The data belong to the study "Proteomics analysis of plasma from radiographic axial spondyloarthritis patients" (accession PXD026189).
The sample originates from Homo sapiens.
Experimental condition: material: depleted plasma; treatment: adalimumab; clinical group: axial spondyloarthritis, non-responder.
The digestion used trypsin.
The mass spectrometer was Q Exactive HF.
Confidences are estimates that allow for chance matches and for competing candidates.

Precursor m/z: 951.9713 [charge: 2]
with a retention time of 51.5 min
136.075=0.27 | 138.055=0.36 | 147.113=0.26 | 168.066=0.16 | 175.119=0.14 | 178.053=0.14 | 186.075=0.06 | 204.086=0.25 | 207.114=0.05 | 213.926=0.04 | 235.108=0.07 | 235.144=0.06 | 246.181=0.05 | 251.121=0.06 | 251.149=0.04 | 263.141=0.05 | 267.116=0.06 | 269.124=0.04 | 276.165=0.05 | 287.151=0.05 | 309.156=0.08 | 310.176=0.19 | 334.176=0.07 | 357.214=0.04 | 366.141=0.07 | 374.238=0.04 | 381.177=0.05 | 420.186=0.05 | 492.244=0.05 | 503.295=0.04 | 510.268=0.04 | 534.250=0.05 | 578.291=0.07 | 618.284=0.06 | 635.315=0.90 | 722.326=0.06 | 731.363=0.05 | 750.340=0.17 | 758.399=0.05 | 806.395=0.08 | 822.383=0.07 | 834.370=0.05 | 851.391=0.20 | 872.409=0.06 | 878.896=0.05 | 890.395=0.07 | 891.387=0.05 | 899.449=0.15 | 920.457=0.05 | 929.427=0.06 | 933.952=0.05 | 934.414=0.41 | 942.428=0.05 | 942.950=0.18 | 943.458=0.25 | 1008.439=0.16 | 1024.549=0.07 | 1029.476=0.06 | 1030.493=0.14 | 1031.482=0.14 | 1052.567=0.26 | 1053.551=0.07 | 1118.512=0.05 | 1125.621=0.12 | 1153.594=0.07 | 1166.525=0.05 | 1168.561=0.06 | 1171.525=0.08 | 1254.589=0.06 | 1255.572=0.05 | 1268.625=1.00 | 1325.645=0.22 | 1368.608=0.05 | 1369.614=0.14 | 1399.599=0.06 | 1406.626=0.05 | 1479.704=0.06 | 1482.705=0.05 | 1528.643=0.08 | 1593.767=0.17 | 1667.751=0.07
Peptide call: FRLTGSSGFVTDGPGNYK
Confidence in the match: 0.90
PTMs: none
Molecular formula: C85H127N23O27
Cleavages seen: 6 of 17
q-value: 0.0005
Protein: Attractin (ATRN, O75882)
Residues: 136-153
Order taken from the database: F1-V10, P14-N16
Peak identities: imm(Y) = 136.075; y1 = 147.113; internal-PGN = 269.124; b2-NH3 = 287.151; y2 = 310.176; y5 = 578.291; y6-NH3 = 618.284; y6 = 635.315; b15-H2O^2 = 731.363; y7 = 750.340; y8-NH3 = 834.370; y8 = 851.391; p-NH3^2 = 943.458; b11 = 1153.594; b12 = 1268.625; b13 = 1325.645; y14-NH3 = 1368.608; b16 = 1593.767